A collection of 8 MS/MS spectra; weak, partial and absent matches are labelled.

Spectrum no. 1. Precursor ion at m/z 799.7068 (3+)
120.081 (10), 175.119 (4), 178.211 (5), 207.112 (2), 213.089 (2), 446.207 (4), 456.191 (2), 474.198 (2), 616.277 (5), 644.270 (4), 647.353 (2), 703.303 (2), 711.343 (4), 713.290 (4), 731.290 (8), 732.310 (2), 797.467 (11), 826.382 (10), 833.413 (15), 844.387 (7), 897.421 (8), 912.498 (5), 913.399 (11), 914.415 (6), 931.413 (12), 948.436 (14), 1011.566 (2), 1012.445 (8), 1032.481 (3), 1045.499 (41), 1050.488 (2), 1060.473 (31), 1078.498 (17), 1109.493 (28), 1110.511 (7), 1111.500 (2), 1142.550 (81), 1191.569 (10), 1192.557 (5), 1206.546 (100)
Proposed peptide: FETEHSISFIPPDGEFELM(+15.99)R
Conf.: 0.99
Competing matches: nothing close
Source protein: AP-2 complex subunit mu (LOC118268893, A0A2H1WBL6)
Assignments: Imm-F 120.081 | y1 175.119 | internal PD 213.089 | a5 616.277 | b5 644.270 | y5-CH4SO 647.353 | a6 703.303 | y5 711.343 | b6-H2O 713.290 | b6 731.290 | b7-H2O 826.382 | y7-CH4SO 833.413 | b7 844.387 | y7 897.421 | b8-H2O 913.399 | b8 931.413 | y8 1012.445 | y9-CH4SO 1045.499 | a9 1050.488 | b9-H2O 1060.473 | b9 1078.498 | y9 1109.493 | y10-CH4SO 1142.550 | b10 1191.569 | y10 1206.546

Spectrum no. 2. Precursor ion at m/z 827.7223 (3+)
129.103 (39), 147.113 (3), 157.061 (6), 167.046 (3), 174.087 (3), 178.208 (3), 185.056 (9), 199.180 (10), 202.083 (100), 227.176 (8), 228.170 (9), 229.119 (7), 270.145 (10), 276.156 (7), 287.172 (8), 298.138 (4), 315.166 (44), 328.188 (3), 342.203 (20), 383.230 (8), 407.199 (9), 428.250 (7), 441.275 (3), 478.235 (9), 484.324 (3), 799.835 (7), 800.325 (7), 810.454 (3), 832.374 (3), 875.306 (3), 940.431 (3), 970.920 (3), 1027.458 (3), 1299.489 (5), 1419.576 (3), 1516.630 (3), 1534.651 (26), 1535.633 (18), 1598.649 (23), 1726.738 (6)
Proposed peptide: SNIILDVKPW(+15.99)DDETDM(+15.99)VAMEK
Conf.: 0.85
Competing matches: SNIILDVKPWDDETDM(+15.99)VAM(+15.99)EK, 0.10; SNIILDVKP(+15.99)WDDETDM(+15.99)VAMEK, 0.05
Source protein: Probable elongation factor 1-delta isoform X1 (LOC113496314, A0A7E5VSF0)
Assignments, assuming the first: y1-H2O 129.103 | y1 147.113 | a2 174.087 | b2-NH3 185.056 | internal II-CO 199.180 | b2 202.083 | internal II 227.176 | internal VK 228.170 | internal LD 229.119 | y2 276.156 | a3 287.172 | b3-NH3 298.138 | b3 315.166 | internal LDV 328.188 | internal ILD 342.203 | y3 407.199 | b4 428.250 | internal ILDV 441.275 | y4 478.235 | y13++ 799.835 | y16++ 970.920 | y17++ 1027.458 | y11 1299.489 | y13-CH4SO 1534.651 | y13 1598.649 | y14 1726.738

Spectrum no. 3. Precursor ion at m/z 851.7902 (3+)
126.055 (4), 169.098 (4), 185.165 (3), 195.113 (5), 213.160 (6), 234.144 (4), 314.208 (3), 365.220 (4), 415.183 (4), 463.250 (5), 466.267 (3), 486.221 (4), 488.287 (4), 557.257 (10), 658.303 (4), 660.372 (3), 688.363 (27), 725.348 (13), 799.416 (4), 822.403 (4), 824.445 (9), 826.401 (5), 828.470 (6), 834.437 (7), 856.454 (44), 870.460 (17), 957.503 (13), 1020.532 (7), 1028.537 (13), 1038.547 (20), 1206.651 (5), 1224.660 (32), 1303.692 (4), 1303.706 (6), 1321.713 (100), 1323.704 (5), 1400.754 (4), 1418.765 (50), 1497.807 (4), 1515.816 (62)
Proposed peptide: VLTPSTEAAPAPPPPVATPAPQTQSK
Conf.: 0.99
Competing matches: nothing close
Source protein: Nuclear receptor coactivator 5 (LOC113501070, A0A7E5WCI1)
Assignments: internal AP 169.098 | a2 185.165 | internal PP 195.113 | b2 213.160 | y2 234.144 | b3 314.208 | internal PPVA 365.220 | internal PSTE 415.183 | y4 463.250 | internal PPVAT 466.267 | internal PSTEA 486.221 | internal PPPPV 488.287 | internal PSTEAA 557.257 | y6 688.363 | b8 799.416 | y8 856.454 | b9 870.460 | y9 957.503 | b11-H2O 1020.532 | y10 1028.537 | b11 1038.547 | y12-H2O 1206.651 | y12 1224.660 | y13-H2O 1303.706 | y13 1321.713 | y14-H2O 1400.754 | y14 1418.765 | y15-H2O 1497.807 | y15 1515.816

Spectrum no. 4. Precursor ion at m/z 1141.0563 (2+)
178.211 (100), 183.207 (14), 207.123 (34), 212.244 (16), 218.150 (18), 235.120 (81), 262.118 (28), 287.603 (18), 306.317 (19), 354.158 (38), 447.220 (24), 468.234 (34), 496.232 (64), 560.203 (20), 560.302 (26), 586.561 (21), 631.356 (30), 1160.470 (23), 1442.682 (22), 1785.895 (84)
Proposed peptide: FNPHPVFYQGTYAQALNDAK
Conf.: 0.90
Competing matches: nothing close
Assignments: y2 218.150 | b2 262.118 | y4 447.220 | a4 468.234 | b4 496.232 | y5 560.302 | y13 1442.682 | y16 1785.895

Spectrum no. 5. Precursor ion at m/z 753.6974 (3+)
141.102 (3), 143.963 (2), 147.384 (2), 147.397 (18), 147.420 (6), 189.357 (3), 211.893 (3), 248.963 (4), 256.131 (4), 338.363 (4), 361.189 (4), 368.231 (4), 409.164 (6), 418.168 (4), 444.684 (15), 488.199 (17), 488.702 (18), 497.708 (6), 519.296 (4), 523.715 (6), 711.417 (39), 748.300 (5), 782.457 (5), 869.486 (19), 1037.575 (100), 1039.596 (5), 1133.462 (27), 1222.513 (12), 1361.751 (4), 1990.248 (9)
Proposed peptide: SHEHDAASASASAPASAPASAPLR
Conf.: 0.90
Competing matches: nothing close
Source protein: Nicotinamide riboside kinase 2 (LOC113499192, A0A7E5W418)
Assignments: internal SAP 256.131 | y3-NH3 368.231 | b8-H2O++ 409.164 | b8++ 418.168 | b9-H2O++ 444.684 | b10-H2O++ 488.199 | b10-H2O++ 13C 488.702 | y11++ 519.296 | b11-H2O++ 523.715 | y7 711.417 | b7 748.300 | y8 782.457 | y9 869.486 | y11 1037.575 | b12-H2O 1133.462 | b13 1222.513

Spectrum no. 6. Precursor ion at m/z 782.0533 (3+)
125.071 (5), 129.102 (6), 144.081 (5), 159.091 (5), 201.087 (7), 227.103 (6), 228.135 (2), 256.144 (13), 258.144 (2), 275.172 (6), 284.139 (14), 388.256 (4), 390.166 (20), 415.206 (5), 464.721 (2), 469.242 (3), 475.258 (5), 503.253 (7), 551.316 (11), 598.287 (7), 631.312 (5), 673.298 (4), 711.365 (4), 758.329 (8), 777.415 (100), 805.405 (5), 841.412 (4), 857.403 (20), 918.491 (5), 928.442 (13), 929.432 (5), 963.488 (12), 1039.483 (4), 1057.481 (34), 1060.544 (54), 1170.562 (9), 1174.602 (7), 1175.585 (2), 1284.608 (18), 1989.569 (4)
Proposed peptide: TDDKPSGGVAELNPWPEYIQK
Conf.: 0.99
Competing matches: nothing close
Source protein: threonine--tRNA ligase (LOC113502506, A0A7E5WGS5)
Assignments: y1-H2O 129.102 | Imm-W 159.091 | internal AE 201.087 | internal PE 227.103 | internal LN 228.135 | internal PW-CO 256.144 | y2-NH3 258.144 | y2 275.172 | internal PW 284.139 | y3 388.256 | internal PEY 390.166 | b10++ 464.721 | internal PSGGVA 469.242 | internal PEYI 503.253 | y4 551.316 | internal PEYIQ 631.312 | internal PWPEY 673.298 | b8 758.329 | y6 777.415 | b9 857.403 | b10 928.442 | y7 963.488 | b11-H2O 1039.483 | b11 1057.481 | y8 1060.544 | b12 1170.562 | y9 1174.602 | b13 1284.608

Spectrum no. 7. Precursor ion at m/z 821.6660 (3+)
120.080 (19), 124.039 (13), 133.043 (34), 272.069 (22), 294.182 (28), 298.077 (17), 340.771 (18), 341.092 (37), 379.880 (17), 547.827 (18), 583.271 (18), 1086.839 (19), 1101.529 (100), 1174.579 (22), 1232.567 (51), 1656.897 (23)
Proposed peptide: (-17.03)-QC(+57.02)C(+57.02)NSTGGHM(+15.99)VMGDSFNSSLFK
Conf.: 0.55
Competing matches: nothing close
Assignments: Imm-F 120.080 | Imm-C(cam) 133.043 | b2 272.069 | y2 294.182 | y10 1101.529 | y11 1232.567

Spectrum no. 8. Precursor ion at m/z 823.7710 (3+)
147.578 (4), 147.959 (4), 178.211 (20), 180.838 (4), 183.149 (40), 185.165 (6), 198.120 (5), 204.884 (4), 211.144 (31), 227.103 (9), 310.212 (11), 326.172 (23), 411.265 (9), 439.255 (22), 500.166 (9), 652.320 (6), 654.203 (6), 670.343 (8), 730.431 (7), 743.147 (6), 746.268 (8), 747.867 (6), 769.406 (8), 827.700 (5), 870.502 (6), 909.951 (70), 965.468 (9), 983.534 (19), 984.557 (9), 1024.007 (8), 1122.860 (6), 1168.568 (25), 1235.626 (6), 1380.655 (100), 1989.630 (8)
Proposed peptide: IVPIVEPEVLPDGEHDLDRAQK
Conf.: 0.85
Competing matches: nothing close
Assignments: internal PI-CO 183.149 | a2 185.165 | internal PI 211.144 | internal EP 227.103 | b3 310.212 | internal VEP 326.172 | internal PIVE 439.255 | y16++ 909.951 | y18++ 1024.007 | y10 1168.568 | y12 1380.655

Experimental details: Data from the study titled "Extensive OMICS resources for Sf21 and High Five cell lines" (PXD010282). Organisms in this study: Spodoptera frugiperda and Trichoplusia ni. The protease used was trypsin. Peaks come from MaxQuant's processed lists, in which most multiply charged fragments are given as 1+.